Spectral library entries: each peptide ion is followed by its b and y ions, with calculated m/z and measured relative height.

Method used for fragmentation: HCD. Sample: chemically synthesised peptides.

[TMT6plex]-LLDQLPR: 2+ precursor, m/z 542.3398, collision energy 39
175.119	21	y1+
272.172	29	y2+
343.254	28	b1+
385.256	7	y3+
456.338	15	b2+
513.314	100	y4+
571.365	96	b3+
628.341	7	y5+
699.424	45	b4+
741.425	14	y6+
812.508	18	b5+

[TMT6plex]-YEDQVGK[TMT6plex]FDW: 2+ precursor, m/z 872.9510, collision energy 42
205.097	1	y1+
393.234	25	b1+
522.276	23	b2+
637.303	100	b3+
639.858	5	b7++
713.393	2	b8++
765.362	47	b4+
770.906	8	b9++
824.450	6	y4+
864.430	18	b5+
881.472	18	y5+
921.452	9	b6+
980.540	6	y6+
1108.599	3	y7+
1223.626	3	y8+

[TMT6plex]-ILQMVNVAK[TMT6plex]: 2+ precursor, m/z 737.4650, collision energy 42
343.254	100	b1+
376.276	67	y1+
447.313	59	y2+
456.338	57	b2+
546.381	22	y3+
584.397	83	b3+
660.424	44	y4+
715.437	53	b4+
759.493	27	y5+
814.506	24	b5+
890.533	21	y6+
928.549	31	b6+
1018.592	12	y7+
1027.617	13	b7+
1098.654	6	b8+
1131.676	15	y8+

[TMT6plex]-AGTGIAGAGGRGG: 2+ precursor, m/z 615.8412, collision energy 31
133.061	5	y2+
289.162	2	y3+
301.207	55	b1+
346.183	3	y4+
358.229	17	b2+
403.205	9	y5+
459.276	17	b3+
474.242	6	y6+
516.298	17	b4+
531.263	16	y7+
549.815	100	b11++
578.325	12	b12++
602.300	24	y8+
629.382	37	b5+
700.419	29	b6+
715.385	4	y9+
757.441	14	b7+
772.406	18	y10+
828.478	20	b8+
873.454	7	y11+
885.499	10	b9+
930.475	28	y12+
942.521	8	b10+

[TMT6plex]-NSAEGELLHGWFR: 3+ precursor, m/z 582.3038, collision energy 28
175.119	14	y1+
322.187	5	y2+
344.213	2	b1+
351.677	88	y5++
408.219	24	y6++
431.245	4	b2+
464.761	21	y7++
502.282	10	b3+
508.267	9	y3+
529.283	2	y8++
557.793	20	y9++
565.288	92	y4+
590.812	45	b9++
619.322	14	b10++
631.325	23	b4+
688.346	15	b5+
702.347	100	y5+
712.362	7	b11++
785.896	8	b12++
815.431	26	y6+
817.389	66	b6+
928.515	8	y7+
930.473	46	b7+
1043.557	29	b8+

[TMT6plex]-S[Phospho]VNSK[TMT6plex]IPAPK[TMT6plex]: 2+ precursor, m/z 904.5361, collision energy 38
376.276	8	y1+
397.169	3	b1+
473.328	100	y2+
544.366	8	y3+
556.384	3	y6++
584.331	2	b6++
599.900	5	y7++
641.418	81	y4+
656.921	4	y8++
706.456	5	y9++
754.502	9	y5+
1167.654	1	b6+
1198.792	1	y7+
1312.835	1	y8+

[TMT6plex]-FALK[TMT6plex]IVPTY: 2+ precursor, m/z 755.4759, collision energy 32
283.129	2	y2+
377.239	3	b1+
380.182	12	y3+
448.276	3	b2+
459.812	11	b4++
479.250	1	y4+
516.354	39	b5++
561.360	3	b3+
565.889	100	b6++
614.415	2	b7++
664.939	9	b8++
918.618	5	b4+
949.592	2	y6+
1031.702	9	b5+
1062.676	1	y7+
1130.770	14	b6+
1133.713	2	y8+